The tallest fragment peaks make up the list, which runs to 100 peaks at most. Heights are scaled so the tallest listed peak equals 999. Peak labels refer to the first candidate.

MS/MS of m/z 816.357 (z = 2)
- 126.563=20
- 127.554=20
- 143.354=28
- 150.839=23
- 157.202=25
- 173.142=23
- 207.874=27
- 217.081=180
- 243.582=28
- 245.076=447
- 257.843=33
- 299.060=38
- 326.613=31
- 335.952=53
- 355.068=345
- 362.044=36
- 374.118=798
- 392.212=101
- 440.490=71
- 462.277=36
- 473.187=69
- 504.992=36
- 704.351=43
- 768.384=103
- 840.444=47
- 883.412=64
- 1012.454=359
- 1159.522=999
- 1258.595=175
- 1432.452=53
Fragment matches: 217.081 is a2; 245.076 is b2; 374.118 is b3; 392.212 is y4; 473.187 is b4; 768.384 is y7; 883.412 is y8; 1012.454 is y9; 1159.522 is y10; 1258.595 is y11
Best candidate: DEEVFEDYNVSSAK
Estimated confidence: confident, 99%
Chemical formula: C70H102N16O29 | Calculated monoisotopic mass: 1630.6999 Da | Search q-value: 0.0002 | Observed mass: 1630.699 Da | Residues whose order the peaks leave open: D1-E2, Y8-V10, S11-K14

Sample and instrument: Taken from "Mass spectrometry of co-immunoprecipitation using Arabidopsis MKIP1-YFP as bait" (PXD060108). Source species: Arabidopsis thaliana. Recorded for this sample: strain: Col-0; extract: anti-YFP co-immunoprecipitate. Proteins were cut into peptides with trypsin. These spectra were measured on Q Exactive. These are deconvoluted peaks, so an ion of higher charge, the precursor included, can appear at its 1+ m/z.